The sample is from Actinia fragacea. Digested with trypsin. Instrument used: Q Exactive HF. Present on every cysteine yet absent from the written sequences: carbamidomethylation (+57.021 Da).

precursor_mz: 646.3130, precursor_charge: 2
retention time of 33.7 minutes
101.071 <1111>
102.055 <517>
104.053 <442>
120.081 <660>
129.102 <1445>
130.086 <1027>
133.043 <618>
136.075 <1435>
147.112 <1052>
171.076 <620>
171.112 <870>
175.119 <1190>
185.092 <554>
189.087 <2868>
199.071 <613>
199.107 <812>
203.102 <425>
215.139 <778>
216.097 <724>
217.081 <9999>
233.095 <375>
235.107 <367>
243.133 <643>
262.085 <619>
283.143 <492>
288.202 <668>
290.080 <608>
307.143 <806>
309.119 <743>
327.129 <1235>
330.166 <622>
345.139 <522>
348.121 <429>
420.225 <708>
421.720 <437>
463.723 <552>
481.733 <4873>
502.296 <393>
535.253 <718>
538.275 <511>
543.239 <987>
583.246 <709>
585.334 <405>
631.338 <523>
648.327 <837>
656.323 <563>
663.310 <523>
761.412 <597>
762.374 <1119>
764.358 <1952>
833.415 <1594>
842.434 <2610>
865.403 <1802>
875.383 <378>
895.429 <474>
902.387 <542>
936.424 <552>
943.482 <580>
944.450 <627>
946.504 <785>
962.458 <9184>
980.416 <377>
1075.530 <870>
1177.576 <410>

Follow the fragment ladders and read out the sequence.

For the precursor at m/z 646.3130 in charge state 2+, the neutral mass is 1290.611 Da.

y ladder as read from the C-terminus, with water plus a proton (19.018) as the base:
y1 147.112: +128.094 = K
y2 307.143: +160.031 = C(+57.02)
y3 420.225: +113.082 = L/I
y4 535.253: +115.028 = D
y5 663.310: +128.057 = Q
y6 764.358: +101.048 = T
y7 865.403: +101.045 = T
y8 962.458: +97.055 = P
From the last y ion to the intact peptide (MH+): 329.16 = a gap, left open

b fragments, read from the N-terminus, starting with one proton (1.007):
b2 217.081: +216.074 = a gap, perhaps D + T, or E + S
b3 330.166: +113.085 = L/I

Together the steps give [216.074 Da]LPTTQDLCK, with each open stretch written as its mass. Any L could be I.

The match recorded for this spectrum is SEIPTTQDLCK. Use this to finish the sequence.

Gap 216.074 -> SE (216.075)
Total: 1290.613 Da calculated, 1290.611 Da from the precursor.

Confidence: 99%
Labelled peaks: [(101.071, "immonium Q"), (102.055, "immonium E"), (129.102, "y1-H2O"), (130.086, "y1-NH3"), (133.043, "immonium C(cam)"), (147.112, "y1"), (171.112, "int. PT-CO"), (185.092, "int. TT-H2O"), (189.087, "a2"), (199.071, "b2-H2O"), (199.107, "int. PT"), (203.102, "int. TT"), (215.139, "int. EI-CO"), (217.081, "b2"), (243.133, "int. EI"), (307.143, "y2"), (327.129, "int. TQD-H2O"), (330.166, "b3"), (345.139, "int. TQD"), (420.225, "y3"), (481.733, "y8 2+"), (535.253, "y4"), (538.275, "y9 2+"), (543.239, "int. PTTQD"), (656.323, "int. PTTQDL"), (663.310, "y5"), (764.358, "y6"), (865.403, "y7"), (944.450, "y8-H2O"), (962.458, "y8")]